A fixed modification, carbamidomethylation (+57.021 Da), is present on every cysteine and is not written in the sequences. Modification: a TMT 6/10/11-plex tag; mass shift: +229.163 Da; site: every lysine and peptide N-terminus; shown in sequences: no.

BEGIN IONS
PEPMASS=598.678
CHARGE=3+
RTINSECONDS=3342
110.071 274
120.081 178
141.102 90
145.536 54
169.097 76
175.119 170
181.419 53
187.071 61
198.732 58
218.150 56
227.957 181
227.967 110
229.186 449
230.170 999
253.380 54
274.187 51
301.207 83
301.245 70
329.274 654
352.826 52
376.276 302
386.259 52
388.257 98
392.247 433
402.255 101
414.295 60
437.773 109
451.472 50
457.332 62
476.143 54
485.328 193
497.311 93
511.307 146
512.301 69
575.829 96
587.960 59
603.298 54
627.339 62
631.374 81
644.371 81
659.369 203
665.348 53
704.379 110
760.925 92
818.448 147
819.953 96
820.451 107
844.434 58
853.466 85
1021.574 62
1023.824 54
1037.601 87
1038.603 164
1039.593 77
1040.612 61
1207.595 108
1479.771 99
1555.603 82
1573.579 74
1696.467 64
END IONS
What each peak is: 175.119 (y1), 274.187 (y2), 644.371 (y5), 1207.595 (y10), 402.255 (b3 2+), 437.773 (b4 2+), 511.307 (b5 2+), 575.829 (b6 2+), 704.379 (b8 2+), 760.925 (b9 2+), 627.339 (y5-NH3), 120.081 (imm. F), 230.170 (cleaved tag)
Candidate sequences:
1. KSEAFEQEIVR 99%
Molecular formula: C74[13C]8H134N18[15N]2O24
Calculated monoisotopic mass: 1793.0089 Da
Share of listed intensity explained: 29%
Cleavages seen: 8 of 10

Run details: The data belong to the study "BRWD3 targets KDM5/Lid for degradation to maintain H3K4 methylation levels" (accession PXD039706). Organism(s): Drosophila melanogaster. Conditions of this sample: material: embryos; time: 18-24 h after egg laying; extract: anti-HA immunoprecipitation; mixed conditions: BRWD3-HA IP and Oregon-R control IP, 3 replicates each. Cleavage enzyme: trypsin. Measured on Orbitrap Fusion (HCD).